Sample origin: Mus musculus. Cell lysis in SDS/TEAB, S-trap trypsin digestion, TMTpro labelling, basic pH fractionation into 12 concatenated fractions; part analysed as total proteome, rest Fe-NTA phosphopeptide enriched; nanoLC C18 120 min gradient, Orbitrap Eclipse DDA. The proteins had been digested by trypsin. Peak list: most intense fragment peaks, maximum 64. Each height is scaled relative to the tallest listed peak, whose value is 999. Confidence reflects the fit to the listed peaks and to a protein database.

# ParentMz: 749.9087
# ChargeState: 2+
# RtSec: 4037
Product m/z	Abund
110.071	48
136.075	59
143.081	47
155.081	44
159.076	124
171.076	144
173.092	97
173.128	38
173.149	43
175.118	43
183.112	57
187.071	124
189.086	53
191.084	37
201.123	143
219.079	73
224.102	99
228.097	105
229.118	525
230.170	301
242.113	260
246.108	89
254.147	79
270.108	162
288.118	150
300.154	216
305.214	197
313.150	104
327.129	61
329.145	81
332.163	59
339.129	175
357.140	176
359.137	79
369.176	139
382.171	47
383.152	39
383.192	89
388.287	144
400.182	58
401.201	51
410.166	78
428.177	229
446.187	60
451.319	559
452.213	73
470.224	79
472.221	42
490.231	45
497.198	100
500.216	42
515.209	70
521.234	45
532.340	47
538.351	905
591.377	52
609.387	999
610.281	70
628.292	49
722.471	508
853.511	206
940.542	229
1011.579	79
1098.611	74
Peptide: IDATSASMLASK(+304.21) (99%)
Modifications: a TMTpro tag on K12
Molecular formula: C57[13C]7H112N14[15N]2O22S
Calculated monoisotopic mass: 1497.8033 Da
Precursor error: -0.3 ppm
Cleavages seen: 10 of 11
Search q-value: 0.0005
Protein's organism: Mus musculus
Neutral mass: 1497.803 Da
Assignments:
* 155.081 = internal AT-18
* 159.076 = internal SA
* 171.076 = internal TS-18
* 173.092 = internal AT
* 187.071 = internal DA
* 189.086 = internal TS
* 191.084 = internal SM-28
* 201.123 = a2
* 219.079 = internal SM
* 228.097 = internal SAS-18
* 229.118 = b2
* 246.108 = internal SAS
* 270.108 = internal DAT-18
* 288.118 = internal DAT
* 300.154 = b3
* 305.214 = tag ion
* 332.163 = internal SML
* 383.192 = b4-18
* 401.201 = b4
* 451.319 = y1
* 470.224 = b5-18
* 538.351 = y2
* 591.377 = y3-18
* 609.387 = y3
* 628.292 = b7-18
* 722.471 = y4
* 853.511 = y5
* 940.542 = y6
* 1011.579 = y7
* 1098.611 = y8